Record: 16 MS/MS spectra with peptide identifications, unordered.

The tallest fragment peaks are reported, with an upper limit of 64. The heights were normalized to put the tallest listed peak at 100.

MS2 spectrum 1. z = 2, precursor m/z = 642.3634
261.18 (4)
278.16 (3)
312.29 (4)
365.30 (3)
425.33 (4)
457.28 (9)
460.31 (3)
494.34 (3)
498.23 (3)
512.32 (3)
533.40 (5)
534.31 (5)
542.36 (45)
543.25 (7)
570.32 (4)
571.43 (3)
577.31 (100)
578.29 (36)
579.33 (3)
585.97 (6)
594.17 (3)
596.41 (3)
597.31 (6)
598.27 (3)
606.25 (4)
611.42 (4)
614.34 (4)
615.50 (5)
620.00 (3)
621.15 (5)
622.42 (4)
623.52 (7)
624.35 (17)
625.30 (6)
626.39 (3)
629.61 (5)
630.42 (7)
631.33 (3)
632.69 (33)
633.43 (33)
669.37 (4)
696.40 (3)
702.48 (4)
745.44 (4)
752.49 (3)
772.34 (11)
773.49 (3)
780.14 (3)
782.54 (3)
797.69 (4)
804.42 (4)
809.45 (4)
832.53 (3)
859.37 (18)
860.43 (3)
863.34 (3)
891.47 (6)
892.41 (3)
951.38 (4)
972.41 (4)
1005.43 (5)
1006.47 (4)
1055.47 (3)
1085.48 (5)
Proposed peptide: VVLLSPDEVANK - 90%
Modified residues: none; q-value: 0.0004; Order taken from the database: P6-A10, N11-K12
What each peak is:
261.18	y2
772.34	y7
859.37	y8
972.41	y9
1085.48	y10
312.29	b3
425.33	b4
512.32	b5
494.34	b5-H2O
1005.43	b10-H2O
633.43	p-H2O 2+
773.49	y7 iso1
860.43	y8 iso1
1006.47	b10-H2O iso1

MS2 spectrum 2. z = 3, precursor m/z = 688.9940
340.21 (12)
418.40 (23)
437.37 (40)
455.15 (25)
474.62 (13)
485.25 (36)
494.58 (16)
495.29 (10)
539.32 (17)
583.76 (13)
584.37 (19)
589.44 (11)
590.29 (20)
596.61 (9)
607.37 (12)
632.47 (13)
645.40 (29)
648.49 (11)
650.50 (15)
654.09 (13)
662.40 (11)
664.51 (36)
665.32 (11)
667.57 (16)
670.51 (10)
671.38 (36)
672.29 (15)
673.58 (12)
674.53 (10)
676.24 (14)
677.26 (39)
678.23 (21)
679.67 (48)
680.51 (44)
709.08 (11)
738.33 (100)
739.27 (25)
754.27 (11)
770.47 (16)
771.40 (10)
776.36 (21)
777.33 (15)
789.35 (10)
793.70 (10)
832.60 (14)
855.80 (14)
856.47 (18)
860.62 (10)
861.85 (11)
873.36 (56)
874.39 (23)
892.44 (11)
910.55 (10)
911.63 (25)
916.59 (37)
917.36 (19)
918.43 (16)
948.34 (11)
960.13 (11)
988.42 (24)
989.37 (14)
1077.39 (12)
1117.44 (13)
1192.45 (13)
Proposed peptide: HDEIDQPLEDPVSGDAISK - 99%
Modified residues: none; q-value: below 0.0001; Order taken from the database: H1-Q6, P7-L8, G14-I17
What each peak is:
590.29	y6
677.26	y7
776.36	y8
873.36	y9
437.37	y9 2+
988.42	y10
1117.44	y11
664.51	y13 2+
948.34	b8
1077.39	b9
539.32	b9 2+
1192.45	b10
645.40	b11 2+
916.59	b17 2+
960.13	b18 2+
418.40	b7 2+ or y4
738.33	b13 2+ or b6
678.23	y7 iso1
874.39	y9 iso1
989.37	y10 iso1

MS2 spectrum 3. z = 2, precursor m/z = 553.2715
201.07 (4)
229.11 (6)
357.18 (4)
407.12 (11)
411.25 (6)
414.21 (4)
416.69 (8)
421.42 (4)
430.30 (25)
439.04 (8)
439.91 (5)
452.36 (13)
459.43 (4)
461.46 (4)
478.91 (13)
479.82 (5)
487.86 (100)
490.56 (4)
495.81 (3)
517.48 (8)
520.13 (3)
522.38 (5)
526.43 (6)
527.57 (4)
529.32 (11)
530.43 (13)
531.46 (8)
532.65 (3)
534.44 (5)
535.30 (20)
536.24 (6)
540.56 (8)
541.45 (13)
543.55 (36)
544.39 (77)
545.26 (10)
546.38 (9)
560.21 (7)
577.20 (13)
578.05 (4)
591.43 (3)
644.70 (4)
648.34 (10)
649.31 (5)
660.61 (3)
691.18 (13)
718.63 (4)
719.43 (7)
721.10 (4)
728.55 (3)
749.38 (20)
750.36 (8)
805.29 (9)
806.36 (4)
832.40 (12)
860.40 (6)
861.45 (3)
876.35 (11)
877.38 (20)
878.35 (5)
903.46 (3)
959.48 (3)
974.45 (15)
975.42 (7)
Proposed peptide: MPQTAGLMEK - 99%
Modified residues: none; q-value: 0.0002; Order taken from the database: M8-E9
What each peak is:
407.12	y3
520.13	y4
577.20	y5
648.34	y6
749.38	y7
877.38	y8
974.45	y9
487.86	y9 2+
229.11	b2
357.18	b3
529.32	b5
959.48	b9
560.21	y5-NH3
860.40	y8-NH3
478.91	y9-H2O 2+
201.07	a2
430.30	y8-H2O 2+ or a4
544.39	p-H2O 2+
578.05	y5 iso1
649.31	y6 iso1
750.36	y7 iso1
861.45	y8-NH3 iso1
878.35	y8 iso1
975.42	y9 iso1

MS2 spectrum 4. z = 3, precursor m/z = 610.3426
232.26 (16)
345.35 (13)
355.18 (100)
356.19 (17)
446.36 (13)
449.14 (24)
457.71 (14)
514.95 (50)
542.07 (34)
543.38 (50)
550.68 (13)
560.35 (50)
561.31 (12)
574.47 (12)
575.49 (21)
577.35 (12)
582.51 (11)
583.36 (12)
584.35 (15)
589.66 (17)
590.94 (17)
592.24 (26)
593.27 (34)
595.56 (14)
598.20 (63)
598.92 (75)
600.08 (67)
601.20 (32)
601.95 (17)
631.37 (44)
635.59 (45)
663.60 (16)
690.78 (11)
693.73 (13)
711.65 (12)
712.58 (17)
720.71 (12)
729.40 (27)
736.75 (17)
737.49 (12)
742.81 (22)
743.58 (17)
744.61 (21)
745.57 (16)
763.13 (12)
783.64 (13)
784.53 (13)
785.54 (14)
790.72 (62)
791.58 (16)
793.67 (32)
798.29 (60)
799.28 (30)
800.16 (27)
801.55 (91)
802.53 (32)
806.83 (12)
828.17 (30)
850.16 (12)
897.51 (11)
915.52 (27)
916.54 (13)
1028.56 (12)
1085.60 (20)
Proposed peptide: TDATNLISVIGIANTIGR - 99%
Modified residues: none; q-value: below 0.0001; Order taken from the database: T1-I7, S8-V9
What each peak is:
232.26	y2
345.35	y3
446.36	y4
560.35	y5
631.37	y6
744.61	y7
801.55	y8
457.71	y9 2+
729.40	b7
915.52	b9
1028.56	b10
514.95	b10 2+
1085.60	b11
543.38	b11 2+
635.59	b13 2+
828.17	b17 2+
590.94	b12-H2O 2+
790.72	b16-H2O 2+
897.51	b9-H2O or y9-NH3
561.31	y5 iso1
802.53	y8 iso1
916.54	b9 iso1

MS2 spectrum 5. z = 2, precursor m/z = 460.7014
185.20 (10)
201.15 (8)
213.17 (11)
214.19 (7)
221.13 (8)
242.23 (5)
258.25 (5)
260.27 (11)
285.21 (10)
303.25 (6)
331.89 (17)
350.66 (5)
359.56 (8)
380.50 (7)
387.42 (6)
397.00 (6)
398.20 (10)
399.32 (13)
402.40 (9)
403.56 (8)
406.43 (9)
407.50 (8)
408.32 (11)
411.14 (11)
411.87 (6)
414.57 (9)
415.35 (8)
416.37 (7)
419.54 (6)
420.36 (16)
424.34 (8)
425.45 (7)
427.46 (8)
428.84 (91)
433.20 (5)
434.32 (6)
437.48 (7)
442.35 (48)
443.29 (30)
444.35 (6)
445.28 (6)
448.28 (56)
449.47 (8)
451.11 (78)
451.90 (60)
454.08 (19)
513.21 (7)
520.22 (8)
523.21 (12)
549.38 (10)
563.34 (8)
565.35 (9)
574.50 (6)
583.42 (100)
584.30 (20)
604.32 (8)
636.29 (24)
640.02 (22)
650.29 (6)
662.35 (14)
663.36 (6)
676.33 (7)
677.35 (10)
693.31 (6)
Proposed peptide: M[+15.9949]HLDM[+15.9949]NK - 90%
Modified residues: oxidation on M1 and oxidation on M5; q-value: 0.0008; From protein: NADH dehydrogenase [ubiquinone] 1 alpha subcomplex subunit 4 (A0A8W8ND54); Location: 1-7; Order taken from the database: M1-H2, M5-K7
What each peak is:
408.32	y3
523.21	y4
636.29	y5
285.21	b2
398.20	b3
513.21	b4

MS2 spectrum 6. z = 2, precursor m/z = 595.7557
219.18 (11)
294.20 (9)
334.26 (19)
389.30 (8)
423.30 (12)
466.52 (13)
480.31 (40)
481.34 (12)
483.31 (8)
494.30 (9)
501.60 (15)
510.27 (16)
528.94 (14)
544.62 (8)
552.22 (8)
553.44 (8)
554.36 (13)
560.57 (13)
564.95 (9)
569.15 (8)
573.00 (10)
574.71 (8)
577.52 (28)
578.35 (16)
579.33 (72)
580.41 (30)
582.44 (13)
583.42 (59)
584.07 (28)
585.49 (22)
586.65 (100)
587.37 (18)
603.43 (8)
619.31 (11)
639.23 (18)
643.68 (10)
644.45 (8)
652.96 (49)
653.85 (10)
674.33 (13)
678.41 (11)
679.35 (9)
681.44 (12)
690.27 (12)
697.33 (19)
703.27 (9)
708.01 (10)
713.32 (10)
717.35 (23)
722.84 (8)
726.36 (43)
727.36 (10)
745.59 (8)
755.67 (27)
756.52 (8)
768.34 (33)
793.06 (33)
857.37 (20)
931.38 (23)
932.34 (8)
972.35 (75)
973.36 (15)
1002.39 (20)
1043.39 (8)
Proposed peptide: FADMSESEFK - 99%
Modified residues: none; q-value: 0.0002; Order taken from the database: F9-K10
What each peak is:
294.20	y2
423.30	y3
510.27	y4
639.23	y5
726.36	y6
857.37	y7
972.35	y8
1043.39	y9
219.18	b2
334.26	b3
552.22	b5
768.34	b7
586.65	p-H2O 2+
727.36	y6 iso1
973.36	y8 iso1

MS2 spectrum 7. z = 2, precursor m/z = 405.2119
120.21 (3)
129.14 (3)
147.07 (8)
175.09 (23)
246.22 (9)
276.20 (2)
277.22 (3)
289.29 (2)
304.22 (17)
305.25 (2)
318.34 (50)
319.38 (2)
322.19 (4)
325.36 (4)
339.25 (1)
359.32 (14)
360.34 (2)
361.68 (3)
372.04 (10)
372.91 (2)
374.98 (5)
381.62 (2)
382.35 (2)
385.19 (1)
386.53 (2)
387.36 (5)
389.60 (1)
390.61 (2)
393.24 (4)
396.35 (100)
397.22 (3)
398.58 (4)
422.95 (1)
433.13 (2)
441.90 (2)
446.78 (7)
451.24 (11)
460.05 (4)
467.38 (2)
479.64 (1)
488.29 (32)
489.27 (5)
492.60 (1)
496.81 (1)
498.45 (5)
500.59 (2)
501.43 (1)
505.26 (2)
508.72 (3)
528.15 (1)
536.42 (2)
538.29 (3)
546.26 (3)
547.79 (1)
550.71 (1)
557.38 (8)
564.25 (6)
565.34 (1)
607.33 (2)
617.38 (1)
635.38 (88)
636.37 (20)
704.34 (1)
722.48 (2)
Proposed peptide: SSFELAR - 99%
Modified residues: none; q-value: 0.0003; Order taken from the database: A6-R7
What each peak is:
246.22	y2
359.32	y3
488.29	y4
635.38	y5
318.34	y5 2+
361.68	y6 2+
322.19	b3
451.24	b4
564.25	b5
304.22	b3-H2O
546.26	b5-H2O
147.07	a2
175.09	b2 or y1
396.35	p-H2O 2+
120.21	immonium F
360.34	y3 iso1
489.27	y4 iso1
565.34	b5 iso1
636.37	y5 iso1

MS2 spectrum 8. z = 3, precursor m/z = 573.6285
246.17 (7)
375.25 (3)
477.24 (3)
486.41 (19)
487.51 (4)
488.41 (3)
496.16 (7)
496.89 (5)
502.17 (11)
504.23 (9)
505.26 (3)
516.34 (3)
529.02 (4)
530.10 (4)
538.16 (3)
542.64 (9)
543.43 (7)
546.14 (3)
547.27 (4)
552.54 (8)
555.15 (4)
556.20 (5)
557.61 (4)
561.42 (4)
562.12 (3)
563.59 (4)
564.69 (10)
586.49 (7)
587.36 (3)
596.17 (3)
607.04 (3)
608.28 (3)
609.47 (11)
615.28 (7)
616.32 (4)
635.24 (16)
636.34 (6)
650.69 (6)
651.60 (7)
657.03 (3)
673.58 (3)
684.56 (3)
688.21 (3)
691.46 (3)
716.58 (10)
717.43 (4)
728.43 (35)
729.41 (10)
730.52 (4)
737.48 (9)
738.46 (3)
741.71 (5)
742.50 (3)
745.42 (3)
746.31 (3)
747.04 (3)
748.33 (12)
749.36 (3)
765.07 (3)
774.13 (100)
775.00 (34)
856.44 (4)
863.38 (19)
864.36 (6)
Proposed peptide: TREDLLKDLMEEAR - 99%
Modified residues: none; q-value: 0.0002; Order taken from the database: T1-D4, A13-R14
What each peak is:
246.17	y2
375.25	y3
504.23	y4
635.24	y5
748.33	y6
863.38	y7
609.47	y10 2+
502.17	b4
615.28	b5
728.43	b6
856.44	b7
486.41	b8 2+
542.64	b9 2+
608.28	b10 2+
737.48	b12 2+
505.26	y4 iso1
636.34	y5 iso1
729.41	b6 iso1
749.36	y6 iso1
864.36	y7 iso1

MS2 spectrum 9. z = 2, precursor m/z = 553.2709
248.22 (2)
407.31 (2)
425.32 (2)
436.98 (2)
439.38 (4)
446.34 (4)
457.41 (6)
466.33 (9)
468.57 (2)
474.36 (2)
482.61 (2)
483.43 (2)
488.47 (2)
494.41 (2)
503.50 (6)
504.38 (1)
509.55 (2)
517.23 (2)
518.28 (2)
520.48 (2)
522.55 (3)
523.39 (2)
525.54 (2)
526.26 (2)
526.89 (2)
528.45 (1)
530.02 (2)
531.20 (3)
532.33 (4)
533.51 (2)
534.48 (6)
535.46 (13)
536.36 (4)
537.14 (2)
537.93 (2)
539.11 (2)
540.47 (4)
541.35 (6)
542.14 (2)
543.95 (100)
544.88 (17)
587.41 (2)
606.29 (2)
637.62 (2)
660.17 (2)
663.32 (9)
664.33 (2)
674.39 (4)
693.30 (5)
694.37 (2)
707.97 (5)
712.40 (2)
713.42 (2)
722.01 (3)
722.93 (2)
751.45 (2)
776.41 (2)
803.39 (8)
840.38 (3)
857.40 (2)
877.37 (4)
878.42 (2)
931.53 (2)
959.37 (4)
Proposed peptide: SSQEEVDAIK - 99%
Modified residues: none; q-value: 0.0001; Order taken from the database: E5-V6, D7-I9
What each peak is:
446.34	y4
674.39	y6
803.39	y7
931.53	y8
466.33	y8 2+
660.17	b6
959.37	b9
543.95	p-H2O 2+

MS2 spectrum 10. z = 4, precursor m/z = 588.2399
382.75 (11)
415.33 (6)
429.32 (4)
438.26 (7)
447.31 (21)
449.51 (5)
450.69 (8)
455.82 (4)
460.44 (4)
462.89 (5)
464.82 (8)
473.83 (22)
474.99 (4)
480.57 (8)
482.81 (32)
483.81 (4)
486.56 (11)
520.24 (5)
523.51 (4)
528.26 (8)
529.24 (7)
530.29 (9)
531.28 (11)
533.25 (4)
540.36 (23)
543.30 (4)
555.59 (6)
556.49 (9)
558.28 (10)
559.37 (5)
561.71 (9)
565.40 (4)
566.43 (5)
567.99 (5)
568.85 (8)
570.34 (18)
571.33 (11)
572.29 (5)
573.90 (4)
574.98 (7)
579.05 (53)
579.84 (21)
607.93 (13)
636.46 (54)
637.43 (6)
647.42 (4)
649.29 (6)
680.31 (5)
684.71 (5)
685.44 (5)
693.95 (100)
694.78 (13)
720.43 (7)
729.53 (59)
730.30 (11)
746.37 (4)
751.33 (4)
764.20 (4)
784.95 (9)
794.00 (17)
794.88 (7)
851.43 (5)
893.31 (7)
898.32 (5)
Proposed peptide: SREM[+15.9949]EDEADGGDEVVNSDDHK - 90%
Modified residues: oxidation on M4; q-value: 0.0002; Order taken from the database: S1-M4, D12-K21
What each peak is:
579.05	y10 2+
607.93	y11 2+
636.46	y12 2+
693.95	y13 2+
729.53	y14 2+
794.00	y15 2+
520.24	b4
649.29	b5
764.20	b6
382.75	b6 2+
893.31	b7
447.31	b7 2+
482.81	b8 2+
540.36	b9 2+
568.85	b10 2+
570.34	y10-H2O 2+
784.95	y15-H2O 2+

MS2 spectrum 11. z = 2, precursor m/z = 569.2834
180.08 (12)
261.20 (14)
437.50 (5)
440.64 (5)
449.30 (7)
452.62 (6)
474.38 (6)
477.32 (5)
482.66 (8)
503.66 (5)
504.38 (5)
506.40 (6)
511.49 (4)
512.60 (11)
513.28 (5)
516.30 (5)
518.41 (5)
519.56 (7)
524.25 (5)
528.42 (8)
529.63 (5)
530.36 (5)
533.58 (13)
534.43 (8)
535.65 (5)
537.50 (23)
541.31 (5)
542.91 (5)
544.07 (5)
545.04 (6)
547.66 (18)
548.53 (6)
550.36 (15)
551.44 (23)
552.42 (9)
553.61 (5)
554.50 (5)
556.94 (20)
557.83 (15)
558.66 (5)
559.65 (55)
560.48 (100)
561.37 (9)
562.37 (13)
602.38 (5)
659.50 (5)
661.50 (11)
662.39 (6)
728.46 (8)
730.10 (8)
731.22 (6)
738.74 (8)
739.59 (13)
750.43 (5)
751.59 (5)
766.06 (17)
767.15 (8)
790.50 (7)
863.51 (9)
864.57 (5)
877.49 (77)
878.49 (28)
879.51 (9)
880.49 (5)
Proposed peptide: LM[+15.9949]SEVLNGMK - 99%
Modified residues: oxidation on M2; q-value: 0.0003; Order taken from the database: L1-M2, L6-K10
What each peak is:
562.37	y5
661.50	y6
790.50	y7
877.49	y8
261.20	b2
477.32	b4
560.48	p-H2O 2+
662.39	y6 iso1
878.49	y8 iso1

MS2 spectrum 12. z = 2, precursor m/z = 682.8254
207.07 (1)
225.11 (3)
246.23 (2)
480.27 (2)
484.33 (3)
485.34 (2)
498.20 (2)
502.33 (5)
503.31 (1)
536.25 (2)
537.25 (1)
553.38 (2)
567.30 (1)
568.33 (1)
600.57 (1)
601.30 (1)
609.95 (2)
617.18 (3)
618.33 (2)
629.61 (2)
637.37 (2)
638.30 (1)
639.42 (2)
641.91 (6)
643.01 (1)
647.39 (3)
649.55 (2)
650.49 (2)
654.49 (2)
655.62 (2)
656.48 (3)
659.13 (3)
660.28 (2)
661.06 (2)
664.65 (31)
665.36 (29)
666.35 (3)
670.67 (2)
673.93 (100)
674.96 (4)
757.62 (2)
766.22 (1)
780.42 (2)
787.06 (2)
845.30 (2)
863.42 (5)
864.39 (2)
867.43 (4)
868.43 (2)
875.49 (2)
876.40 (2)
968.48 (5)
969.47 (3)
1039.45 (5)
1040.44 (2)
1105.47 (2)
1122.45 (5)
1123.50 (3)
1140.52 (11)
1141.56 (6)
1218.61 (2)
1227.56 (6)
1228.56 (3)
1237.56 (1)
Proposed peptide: HSTATSYDQNLK - 99%
Modified residues: none; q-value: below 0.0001; Order taken from the database: Y7-D8, Q9-N10
What each peak is:
502.33	y4
780.42	y6
867.43	y7
968.48	y8
1039.45	y9
1140.52	y10
1227.56	y11
225.11	b2
498.20	b5
863.42	b8
1105.47	b10
1218.61	b11
484.33	y4-H2O
1122.45	y10-H2O
845.30	b8-H2O
673.93	p-H2O 2+
503.31	y4 iso1
864.39	b8 iso1
868.43	y7 iso1
969.47	y8 iso1
1040.44	y9 iso1
1141.56	y10 iso1
1228.56	y11 iso1

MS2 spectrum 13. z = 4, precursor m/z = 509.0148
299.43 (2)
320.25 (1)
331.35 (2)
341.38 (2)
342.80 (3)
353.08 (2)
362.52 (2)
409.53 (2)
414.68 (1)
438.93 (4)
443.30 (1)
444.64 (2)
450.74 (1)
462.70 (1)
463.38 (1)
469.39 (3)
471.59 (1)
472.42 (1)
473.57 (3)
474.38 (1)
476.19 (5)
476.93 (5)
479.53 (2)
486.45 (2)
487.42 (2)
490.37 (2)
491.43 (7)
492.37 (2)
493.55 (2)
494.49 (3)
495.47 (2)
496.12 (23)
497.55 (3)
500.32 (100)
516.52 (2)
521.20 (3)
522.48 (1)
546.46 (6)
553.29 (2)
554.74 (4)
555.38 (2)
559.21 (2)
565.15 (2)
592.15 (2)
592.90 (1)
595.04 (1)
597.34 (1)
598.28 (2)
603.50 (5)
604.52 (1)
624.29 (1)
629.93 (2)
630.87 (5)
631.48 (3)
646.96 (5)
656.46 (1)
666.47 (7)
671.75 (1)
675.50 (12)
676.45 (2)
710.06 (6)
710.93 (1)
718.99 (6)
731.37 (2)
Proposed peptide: KLVQQSGSNSQGDSLSNKR - 99%
Modified residues: none; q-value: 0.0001; Order taken from the database: K1-Q4, S10-R19
What each peak is:
546.46	y10 2+
603.50	y11 2+
646.96	y12 2+
675.50	y13 2+
718.99	y14 2+
469.39	b4

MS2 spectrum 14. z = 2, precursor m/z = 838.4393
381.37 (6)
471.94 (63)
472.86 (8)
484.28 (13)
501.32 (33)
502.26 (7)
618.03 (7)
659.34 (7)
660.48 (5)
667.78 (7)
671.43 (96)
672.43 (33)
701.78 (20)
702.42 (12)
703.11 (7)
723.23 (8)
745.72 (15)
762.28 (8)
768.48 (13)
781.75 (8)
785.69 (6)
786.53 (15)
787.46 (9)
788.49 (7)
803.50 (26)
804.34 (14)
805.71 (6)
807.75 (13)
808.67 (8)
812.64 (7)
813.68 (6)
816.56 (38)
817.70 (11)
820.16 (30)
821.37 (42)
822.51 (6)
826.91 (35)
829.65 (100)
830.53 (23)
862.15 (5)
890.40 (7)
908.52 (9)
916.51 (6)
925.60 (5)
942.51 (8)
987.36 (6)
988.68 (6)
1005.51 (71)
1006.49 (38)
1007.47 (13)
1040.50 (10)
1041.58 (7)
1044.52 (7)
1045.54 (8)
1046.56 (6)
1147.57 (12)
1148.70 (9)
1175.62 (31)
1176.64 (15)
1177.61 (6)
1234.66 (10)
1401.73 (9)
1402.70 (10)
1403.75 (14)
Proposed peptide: LTQYIDRDGIPQTR - 90%
Modified residues: none; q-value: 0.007; Order taken from the database: L1-D6, G9-I10, P11-R14
What each peak is:
501.32	y4
671.43	y6
786.53	y7
942.51	y8
471.94	y8 2+
890.40	b7
1005.51	b8
1175.62	b10
484.28	y4-NH3
768.48	y7-H2O
925.60	y8-NH3
1040.50	y9-NH3
1044.52	b9-H2O
1045.54	b9-NH3
829.65	p-H2O 2+
502.26	y4 iso1
672.43	y6 iso1
787.46	y7 iso1
1006.49	b8 iso1
1041.58	y9-NH3 iso1
1046.56	b9-NH3 iso1
1176.64	b10 iso1

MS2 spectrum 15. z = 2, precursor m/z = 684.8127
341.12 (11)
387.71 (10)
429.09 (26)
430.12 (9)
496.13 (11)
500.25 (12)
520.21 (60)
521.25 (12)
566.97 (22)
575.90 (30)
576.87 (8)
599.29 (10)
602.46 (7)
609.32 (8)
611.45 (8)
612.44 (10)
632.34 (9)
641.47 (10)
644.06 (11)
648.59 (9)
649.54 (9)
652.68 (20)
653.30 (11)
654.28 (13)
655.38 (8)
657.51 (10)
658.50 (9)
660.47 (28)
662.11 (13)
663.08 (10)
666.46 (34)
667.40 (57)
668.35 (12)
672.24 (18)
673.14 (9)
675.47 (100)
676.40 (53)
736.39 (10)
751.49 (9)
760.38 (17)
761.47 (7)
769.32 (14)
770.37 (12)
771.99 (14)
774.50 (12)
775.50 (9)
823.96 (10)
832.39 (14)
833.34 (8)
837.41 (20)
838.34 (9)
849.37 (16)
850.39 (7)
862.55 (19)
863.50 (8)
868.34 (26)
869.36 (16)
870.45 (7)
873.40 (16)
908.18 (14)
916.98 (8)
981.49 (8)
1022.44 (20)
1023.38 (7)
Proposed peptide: FAQNAM[+15.9949]GIGSNDK - 99%
Modified residues: oxidation on M6; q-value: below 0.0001; Order taken from the database: N4-A5, M6-I8, G9-K13
What each peak is:
520.21	y5
837.41	y8
1022.44	y10
575.90	y11 2+
611.45	y12 2+
849.37	b8
602.46	y12-H2O 2+
832.39	b8-NH3
675.47	p-H2O 2+
521.25	y5 iso1
833.34	b8-NH3 iso1
838.34	y8 iso1
850.39	b8 iso1
1023.38	y10 iso1

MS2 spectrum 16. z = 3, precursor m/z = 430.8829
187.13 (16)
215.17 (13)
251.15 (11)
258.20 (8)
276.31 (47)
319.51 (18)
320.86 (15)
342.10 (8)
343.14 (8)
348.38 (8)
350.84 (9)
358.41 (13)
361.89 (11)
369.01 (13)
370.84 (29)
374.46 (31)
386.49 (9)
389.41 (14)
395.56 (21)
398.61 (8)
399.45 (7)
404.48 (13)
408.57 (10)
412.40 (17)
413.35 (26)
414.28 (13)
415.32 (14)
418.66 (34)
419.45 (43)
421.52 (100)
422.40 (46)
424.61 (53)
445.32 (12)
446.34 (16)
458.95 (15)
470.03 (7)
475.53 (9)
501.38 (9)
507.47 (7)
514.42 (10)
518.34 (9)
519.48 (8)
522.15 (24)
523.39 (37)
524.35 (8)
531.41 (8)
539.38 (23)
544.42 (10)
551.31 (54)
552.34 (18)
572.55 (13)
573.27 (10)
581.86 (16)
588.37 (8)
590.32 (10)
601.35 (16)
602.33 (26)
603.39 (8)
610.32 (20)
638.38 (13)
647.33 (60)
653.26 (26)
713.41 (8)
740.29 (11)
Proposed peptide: KDFMMSPGHIK - 99%
Modified residues: none; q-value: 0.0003; Order taken from the database: D2-M4, G8-K11
What each peak is:
551.31	y5
276.31	y5 2+
638.38	y6
581.86	y10 2+
522.15	b4
653.26	b5
740.29	b6
370.84	b6 2+
419.45	b7 2+
552.34	y5 iso1

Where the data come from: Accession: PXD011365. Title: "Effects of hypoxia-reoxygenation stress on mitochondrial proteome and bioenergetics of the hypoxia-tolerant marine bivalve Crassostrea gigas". The analysed material came from Magallana gigas. The proteins underwent trypsin digestion. Fragments were measured at unit resolution, so match them within 0.5 m/z.